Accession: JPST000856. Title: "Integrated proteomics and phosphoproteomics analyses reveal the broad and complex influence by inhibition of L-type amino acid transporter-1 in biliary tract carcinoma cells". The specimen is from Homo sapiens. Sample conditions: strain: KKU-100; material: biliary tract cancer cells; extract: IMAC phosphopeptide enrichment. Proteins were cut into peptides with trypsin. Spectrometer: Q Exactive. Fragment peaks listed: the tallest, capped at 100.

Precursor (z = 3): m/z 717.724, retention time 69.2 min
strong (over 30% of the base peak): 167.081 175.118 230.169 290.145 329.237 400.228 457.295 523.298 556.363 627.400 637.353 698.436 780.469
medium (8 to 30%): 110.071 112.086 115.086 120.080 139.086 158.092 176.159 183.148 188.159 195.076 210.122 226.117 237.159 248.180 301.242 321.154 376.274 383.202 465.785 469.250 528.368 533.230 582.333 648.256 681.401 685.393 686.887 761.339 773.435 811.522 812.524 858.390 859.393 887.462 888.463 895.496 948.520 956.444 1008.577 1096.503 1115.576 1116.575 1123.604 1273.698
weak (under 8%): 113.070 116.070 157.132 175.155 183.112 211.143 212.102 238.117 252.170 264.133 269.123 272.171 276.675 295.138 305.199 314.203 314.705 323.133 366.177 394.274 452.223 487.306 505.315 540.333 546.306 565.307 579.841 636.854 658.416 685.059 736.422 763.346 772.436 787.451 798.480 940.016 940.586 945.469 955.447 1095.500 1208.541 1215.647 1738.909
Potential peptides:
#1 [TMT6plex]-VK[TMT6plex]EDDLDVVLS[Phospho]PQR: secure, 99%
Mods: a TMT 6/10/11-plex tag on the N-terminus, a TMT 6/10/11-plex tag on K2 and phosphorylation on S11 | Formula: C85[13C]8H158N21[15N]2O32P | Calculated monoisotopic mass: 2150.1390 Da | Share of listed intensity explained: 41% | Backbone bonds with an ion: 9 of 13 | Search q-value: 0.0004 | From protein: Eukaryotic translation initiation factor 4E transporter (EIF4ENIF1, Q9NRA8) | Measured neutral mass: 2150.150 Da
Assignments:
- 637.35: b7++
- 230.17: intact tag
- 175.12: y1
- 523.30: b5++
- 329.24: b1
- 400.23: y3
- 780.47: y7-H3PO4
- 686.89: b8++
- 465.79: b4++
- 301.24: a1
- 582.33: y5-H3PO4
- 1008.58: y9-H3PO4
- 681.40: y6-H3PO4
- 158.09: y1-NH3
- 383.20: y3-NH3
- 685.39: prec-H3PO4+++ 13C
- 1273.70: b7
- 112.09: imm R-NH3
- 895.50: y8-H3PO4
- 469.25: y4-H3PO4
- 1123.60: y10-H3PO4
- 579.84: b6++
- 736.42: b9++
- 685.06: prec-H3PO4+++